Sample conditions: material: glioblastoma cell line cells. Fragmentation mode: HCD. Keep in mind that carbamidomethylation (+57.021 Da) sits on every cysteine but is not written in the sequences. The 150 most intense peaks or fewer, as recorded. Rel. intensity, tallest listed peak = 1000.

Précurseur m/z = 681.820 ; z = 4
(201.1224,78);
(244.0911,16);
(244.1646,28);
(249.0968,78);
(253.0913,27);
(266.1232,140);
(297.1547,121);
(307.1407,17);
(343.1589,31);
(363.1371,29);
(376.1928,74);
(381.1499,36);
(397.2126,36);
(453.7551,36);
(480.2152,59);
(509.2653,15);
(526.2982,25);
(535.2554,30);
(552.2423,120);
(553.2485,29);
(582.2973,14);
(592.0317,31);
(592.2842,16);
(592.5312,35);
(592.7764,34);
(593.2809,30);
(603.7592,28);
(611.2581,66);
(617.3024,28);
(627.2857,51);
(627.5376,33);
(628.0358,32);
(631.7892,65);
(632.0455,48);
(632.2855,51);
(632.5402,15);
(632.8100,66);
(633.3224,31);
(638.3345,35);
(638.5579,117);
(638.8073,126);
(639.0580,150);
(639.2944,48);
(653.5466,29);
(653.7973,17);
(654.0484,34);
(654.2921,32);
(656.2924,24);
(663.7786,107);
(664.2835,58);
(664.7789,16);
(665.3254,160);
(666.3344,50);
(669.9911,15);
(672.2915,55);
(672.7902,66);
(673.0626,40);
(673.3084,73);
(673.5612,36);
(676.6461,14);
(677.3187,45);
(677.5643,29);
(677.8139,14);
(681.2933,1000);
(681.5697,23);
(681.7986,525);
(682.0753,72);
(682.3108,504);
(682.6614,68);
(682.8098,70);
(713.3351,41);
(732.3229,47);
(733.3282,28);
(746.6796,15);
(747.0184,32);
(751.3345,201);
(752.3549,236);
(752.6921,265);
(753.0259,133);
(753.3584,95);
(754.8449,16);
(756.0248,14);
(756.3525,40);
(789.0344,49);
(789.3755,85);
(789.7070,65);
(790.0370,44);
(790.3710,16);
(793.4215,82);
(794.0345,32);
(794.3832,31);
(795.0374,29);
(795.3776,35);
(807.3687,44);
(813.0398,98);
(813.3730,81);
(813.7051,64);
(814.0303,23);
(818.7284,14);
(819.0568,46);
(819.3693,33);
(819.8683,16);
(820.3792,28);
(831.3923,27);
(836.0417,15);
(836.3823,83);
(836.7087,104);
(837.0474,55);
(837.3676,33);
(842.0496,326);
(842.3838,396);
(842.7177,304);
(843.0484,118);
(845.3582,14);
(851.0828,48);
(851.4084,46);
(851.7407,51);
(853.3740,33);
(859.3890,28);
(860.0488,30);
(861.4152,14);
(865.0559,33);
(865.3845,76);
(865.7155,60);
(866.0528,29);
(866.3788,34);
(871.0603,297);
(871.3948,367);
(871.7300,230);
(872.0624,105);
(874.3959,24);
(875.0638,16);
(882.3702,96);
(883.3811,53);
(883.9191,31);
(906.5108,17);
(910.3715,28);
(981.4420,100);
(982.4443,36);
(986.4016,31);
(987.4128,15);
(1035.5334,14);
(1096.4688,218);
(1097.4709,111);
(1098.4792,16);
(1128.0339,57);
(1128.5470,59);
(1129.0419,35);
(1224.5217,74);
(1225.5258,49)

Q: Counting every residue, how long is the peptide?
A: The peptide has 24 residues.

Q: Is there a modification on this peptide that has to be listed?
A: No reportable modification.

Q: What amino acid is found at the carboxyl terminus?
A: Lysine, symbol K.

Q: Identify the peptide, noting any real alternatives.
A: LSSGNEENKKEEDNDEIKIGTSCK [0.99]

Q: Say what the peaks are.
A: 307.14 = y2, 552.24 = y5, 665.33 = y6, 793.42 = y7, 397.21 = y7^2+, 906.51 = y8, 453.76 = y8^2+, 632.81 = y11^2+, 754.84 = y13^2+, 819.37 = y14^2+, 669.99 = y17^3+, 756.02 = y19^3+, 794.03 = y20^3+, 813.04 = y21^3+, 842.05 = y22^3+, 631.79 = y22^4+, 871.06 = y23^3+, 653.55 = y23^4+, 201.12 = b2, 673.31 = b12^2+, 845.36 = b15^2+, 860.05 = b23^3+, 509.27 = y9-H2O^2+, 677.32 = prec-H2O^4+, 677.56 = prec-NH3^4+, 553.25 = y5 M+1, 632.05 = y22^4+ M+1, 653.80 = y23^4+ M+1, 654.05 = y23^4+ M+2, 666.33 = y6 M+1, 677.81 = prec-NH3^4+ M+1, 813.37 = y21^3+ M+1, 813.71 = y21^3+ M+2, 819.87 = y14^2+ M+1, 842.38 = y22^3+ M+1, 842.72 = y22^3+ M+2, 843.05 = y22^3+ M+3, 871.39 = y23^3+ M+1, 871.73 = y23^3+ M+2, 872.06 = y23^3+ M+3